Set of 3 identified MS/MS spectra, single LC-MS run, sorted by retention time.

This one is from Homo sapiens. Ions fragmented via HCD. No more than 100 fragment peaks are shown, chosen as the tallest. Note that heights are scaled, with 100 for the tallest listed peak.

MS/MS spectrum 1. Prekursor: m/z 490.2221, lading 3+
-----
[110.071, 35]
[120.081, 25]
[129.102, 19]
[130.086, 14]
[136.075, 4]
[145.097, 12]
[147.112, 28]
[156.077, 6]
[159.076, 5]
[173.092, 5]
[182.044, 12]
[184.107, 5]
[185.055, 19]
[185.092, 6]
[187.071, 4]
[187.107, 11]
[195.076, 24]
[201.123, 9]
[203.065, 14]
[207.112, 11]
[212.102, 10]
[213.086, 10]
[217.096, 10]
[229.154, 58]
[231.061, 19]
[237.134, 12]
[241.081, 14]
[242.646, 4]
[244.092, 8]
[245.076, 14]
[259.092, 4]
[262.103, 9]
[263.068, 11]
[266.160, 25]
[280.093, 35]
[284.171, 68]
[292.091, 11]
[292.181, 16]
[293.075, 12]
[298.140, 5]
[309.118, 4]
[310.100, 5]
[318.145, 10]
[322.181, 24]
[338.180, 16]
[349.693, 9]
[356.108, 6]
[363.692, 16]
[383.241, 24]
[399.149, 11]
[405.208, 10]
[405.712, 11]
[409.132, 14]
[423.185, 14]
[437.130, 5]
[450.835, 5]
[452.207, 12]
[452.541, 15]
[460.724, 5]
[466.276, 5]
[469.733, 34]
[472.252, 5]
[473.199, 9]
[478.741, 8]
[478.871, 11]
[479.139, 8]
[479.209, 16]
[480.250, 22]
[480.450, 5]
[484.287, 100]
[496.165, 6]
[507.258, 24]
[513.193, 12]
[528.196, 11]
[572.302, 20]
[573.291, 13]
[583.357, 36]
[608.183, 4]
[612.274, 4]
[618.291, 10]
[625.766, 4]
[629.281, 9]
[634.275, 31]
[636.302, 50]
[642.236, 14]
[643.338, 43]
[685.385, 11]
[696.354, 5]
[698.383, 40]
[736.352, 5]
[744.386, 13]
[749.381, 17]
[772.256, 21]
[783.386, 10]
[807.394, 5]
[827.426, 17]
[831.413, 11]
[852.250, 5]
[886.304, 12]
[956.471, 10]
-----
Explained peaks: 147.112 [y1], 284.171 [y2], 383.241 [y3], 484.287 [y4], 242.646 [y4^2], 583.357 [y5], 292.181 [y5^2], 698.383 [y6], 349.693 [y6^2], 827.426 [y7], 956.471 [y8], 478.741 [y8^2], 629.281 [y11^2], 452.207 [y12^3], 212.102 [b2], 513.193 [b5], 642.236 [b6], 886.304 [b8], 129.102 [y1-H2O], 130.086 [y1-NH3], 266.160 [y2-H2O], 466.276 [y4-H2O], 405.208 [y7-H2O^2], 469.733 [y8-H2O^2], 195.076 [b2-NH3], 309.118 [b3-H2O], 310.100 [b3-NH3], 496.165 [b5-NH3], 184.107 [a2], 338.180 [internal-TVH], 399.149 [internal-PDGE], 528.196 [internal-PDGEE], 110.071 [Imm-H], 452.541 [y12^3 isotope]
ID: NPDGEEEDVTVHK, almost certain
Modifications: none | Explained intensity: 44%

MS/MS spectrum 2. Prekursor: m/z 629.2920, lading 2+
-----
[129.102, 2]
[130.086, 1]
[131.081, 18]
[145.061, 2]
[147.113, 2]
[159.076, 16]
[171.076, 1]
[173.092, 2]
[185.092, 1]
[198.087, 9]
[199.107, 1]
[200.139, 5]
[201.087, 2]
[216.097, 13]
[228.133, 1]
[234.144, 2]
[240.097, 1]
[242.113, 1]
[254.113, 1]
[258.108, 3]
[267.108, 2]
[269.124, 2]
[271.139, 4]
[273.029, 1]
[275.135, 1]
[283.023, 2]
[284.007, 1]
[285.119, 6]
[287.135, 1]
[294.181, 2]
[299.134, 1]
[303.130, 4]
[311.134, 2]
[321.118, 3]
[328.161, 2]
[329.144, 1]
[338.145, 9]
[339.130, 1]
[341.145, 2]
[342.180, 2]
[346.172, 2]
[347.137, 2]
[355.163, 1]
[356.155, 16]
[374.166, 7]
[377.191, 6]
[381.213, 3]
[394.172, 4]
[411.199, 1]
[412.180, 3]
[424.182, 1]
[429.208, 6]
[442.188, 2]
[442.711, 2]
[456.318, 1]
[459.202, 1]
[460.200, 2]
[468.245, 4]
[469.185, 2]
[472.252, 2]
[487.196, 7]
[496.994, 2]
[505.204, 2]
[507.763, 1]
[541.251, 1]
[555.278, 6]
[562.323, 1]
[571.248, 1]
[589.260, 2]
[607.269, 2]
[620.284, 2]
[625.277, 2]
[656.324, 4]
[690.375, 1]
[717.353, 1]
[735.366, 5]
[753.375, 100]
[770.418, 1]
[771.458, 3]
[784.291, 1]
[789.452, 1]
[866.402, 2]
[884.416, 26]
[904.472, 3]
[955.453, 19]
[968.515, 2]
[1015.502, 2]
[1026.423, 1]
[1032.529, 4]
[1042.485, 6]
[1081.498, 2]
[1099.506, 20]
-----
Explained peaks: 147.113 [y1], 294.181 [y2], 381.213 [y3], 468.245 [y4], 555.278 [y5], 656.324 [y6], 753.375 [y7], 377.191 [y7^2], 884.416 [y8], 442.711 [y8^2], 955.453 [y9], 1042.485 [y10], 1099.506 [y11], 159.076 [b2], 216.097 [b3], 303.130 [b4], 374.166 [b5], 505.204 [b6], 129.102 [y1-H2O], 130.086 [y1-NH3], 735.366 [y7-H2O], 866.402 [y8-H2O], 1081.498 [y11-H2O], 541.251 [y11-H2O^2], 198.087 [b3-H2O], 285.119 [b4-H2O], 356.155 [b5-H2O], 487.196 [b6-H2O], 131.081 [a2], 275.135 [a4], 346.172 [a5], 620.284 [p-H2O^2], 145.061 [internal-GS], 199.107 [internal-PT], 287.135 [internal-AGSA], 347.137 [internal-GSAM], 460.200 [internal-PTSSS], 607.269 [internal-PTSSSF]
ID: SAGSAMPTSSSFK, almost certain
Modifications: none | Explained intensity: 75%

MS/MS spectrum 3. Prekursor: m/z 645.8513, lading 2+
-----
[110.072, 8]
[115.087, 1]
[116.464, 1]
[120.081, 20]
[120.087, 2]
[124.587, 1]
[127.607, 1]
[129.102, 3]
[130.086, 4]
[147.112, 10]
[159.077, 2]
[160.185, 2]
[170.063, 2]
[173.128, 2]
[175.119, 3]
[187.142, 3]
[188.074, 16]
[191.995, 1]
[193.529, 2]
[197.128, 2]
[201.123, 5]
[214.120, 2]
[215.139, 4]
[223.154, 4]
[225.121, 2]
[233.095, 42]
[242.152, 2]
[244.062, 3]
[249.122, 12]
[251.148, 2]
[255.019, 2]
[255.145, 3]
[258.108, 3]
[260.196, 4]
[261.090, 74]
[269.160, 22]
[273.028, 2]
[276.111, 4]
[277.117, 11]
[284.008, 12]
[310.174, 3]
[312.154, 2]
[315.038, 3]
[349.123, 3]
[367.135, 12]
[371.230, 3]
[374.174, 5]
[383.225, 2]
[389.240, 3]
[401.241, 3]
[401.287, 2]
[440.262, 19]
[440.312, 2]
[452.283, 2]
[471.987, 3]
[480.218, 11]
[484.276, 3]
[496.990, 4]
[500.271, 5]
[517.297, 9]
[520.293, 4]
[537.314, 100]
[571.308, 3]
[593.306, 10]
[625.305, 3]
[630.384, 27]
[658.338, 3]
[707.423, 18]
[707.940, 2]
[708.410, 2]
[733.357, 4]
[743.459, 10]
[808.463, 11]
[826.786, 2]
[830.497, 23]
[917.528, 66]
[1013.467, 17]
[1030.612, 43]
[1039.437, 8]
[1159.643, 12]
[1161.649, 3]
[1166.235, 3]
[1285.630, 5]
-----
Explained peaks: 147.112 [y1], 260.196 [y2], 389.240 [y3], 517.297 [y4], 630.384 [y5], 743.459 [y6], 830.497 [y7], 917.528 [y8], 1030.612 [y9], 261.090 [b2], 374.174 [b3], 129.102 [y1-H2O], 130.086 [y1-NH3], 371.230 [y3-H2O], 500.271 [y4-NH3], 233.095 [a2], 173.128 [internal-IS-CO], 201.123 [internal-IS], 258.108 [internal-QE], 401.241 [internal-ISSI], 484.276 [internal-ILQE]
ID: MEISSILQELK, almost certain
Modifications: none | Explained intensity: 44%